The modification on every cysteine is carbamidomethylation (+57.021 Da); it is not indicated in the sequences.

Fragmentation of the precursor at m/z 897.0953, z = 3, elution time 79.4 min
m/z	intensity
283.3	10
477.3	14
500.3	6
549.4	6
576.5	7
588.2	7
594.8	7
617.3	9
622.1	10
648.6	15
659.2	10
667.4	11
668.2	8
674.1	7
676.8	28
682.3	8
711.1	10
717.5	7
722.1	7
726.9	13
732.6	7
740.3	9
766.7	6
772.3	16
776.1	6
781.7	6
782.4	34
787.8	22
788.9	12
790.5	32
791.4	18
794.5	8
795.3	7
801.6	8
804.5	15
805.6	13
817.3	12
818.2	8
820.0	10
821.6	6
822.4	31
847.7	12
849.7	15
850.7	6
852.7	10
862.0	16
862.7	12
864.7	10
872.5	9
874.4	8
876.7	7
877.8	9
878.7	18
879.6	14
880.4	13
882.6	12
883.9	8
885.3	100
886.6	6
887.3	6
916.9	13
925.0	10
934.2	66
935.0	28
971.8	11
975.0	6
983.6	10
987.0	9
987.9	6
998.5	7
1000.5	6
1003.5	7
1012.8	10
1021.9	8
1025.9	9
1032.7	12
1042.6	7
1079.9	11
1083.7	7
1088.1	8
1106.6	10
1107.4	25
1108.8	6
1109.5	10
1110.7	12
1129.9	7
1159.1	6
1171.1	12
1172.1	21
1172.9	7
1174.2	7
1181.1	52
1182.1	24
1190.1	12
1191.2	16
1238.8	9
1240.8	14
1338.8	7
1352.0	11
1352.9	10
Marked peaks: y4 477.3, y8 849.7, y13++ 676.8, y15++ 790.5, y16++ 883.9, y17++ 934.2, y22++ 1190.1, b7 822.4, b9 1109.5, b10 1238.8, b17++ 971.8, b20++ 1107.4, y22-H2O++ 1181.1, b7-H2O 804.5, b15-H2O++ 847.7, a7 794.5, y8 iso1 850.7
Putative IDs:
  YFPDVTVTWEVDGTTQ[Deamidated]TTGIENSK (65%)
  YFPDVTVTWEVDGTTQTTGIEN[Deamidated]SK (15%)
  YFPDVTVTWEVDGTTQTTGIENSK selected as M+1 (15%)
Observed mass: 2688.264 Da

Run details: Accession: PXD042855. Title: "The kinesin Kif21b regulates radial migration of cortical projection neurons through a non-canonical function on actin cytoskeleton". The sample originates from Mus musculus. Sample conditions: material: brain cortex; time: embryonic day 18. The peptides result from digestion with trypsin. For these measurements the instrument was Orbitrap Exploris 480 and fragmentation was done by CID. Expect fragment mass errors of up to 0.5 m/z.